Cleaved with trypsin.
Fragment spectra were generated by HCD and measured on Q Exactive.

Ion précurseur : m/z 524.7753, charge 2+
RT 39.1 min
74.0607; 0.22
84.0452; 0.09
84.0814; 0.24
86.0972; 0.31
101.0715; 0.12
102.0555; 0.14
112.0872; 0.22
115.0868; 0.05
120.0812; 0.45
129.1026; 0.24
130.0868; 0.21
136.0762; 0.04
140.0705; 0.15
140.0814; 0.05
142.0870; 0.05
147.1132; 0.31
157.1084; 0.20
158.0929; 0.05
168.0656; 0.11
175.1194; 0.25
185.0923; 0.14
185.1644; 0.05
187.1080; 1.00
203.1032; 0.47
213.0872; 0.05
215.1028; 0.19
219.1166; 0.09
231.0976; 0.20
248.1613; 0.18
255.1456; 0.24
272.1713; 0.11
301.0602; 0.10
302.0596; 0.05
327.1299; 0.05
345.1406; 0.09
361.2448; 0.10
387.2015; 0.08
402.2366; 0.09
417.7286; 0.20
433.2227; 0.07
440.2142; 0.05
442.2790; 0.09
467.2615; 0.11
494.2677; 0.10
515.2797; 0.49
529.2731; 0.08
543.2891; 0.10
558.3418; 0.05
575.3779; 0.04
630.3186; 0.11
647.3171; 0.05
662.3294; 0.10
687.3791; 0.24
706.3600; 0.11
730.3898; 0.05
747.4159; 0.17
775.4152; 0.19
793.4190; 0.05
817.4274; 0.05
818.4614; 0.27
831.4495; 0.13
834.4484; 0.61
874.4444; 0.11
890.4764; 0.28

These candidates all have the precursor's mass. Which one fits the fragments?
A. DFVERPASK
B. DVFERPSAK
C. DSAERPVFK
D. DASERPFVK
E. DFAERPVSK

Answer: B (DVFERPSAK). Counting the matched b and y ions gives 6 for A, 9 for B, 2 for C, 2 for D and 2 for E.

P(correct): 0.99
Fragment annotation:
| m/z | ion |
|---|---|
| 147.1132 | y1 |
| 402.2366 | y4 |
| 558.3418 | y5 |
| 687.3791 | y6 |
| 834.4484 | y7 |
| 417.7286 | y7²⁺ |
| 467.2615 | y8²⁺ |
| 215.1028 | b2 |
| 647.3171 | b5 |
| 129.1026 | y1-H2O |
| 130.0868 | y1-NH3 |
| 817.4274 | y7-NH3 |
| 187.1080 | a2 |
| 433.2227 | internal FER |
| 84.0452 | imm E-H2O |
| 84.0814 | imm K-NH3 |
| 102.0555 | imm E |
| 112.0872 | imm R-NH3 |
| 120.0812 | imm F |
Probable second peptide in the scan: RPSTYGIPR (2+, m/z 523.79): y1 175.1194, y2 272.1713, y4 442.2790, b6 662.3294, b7 775.4152, y7 793.4190, y8 890.4764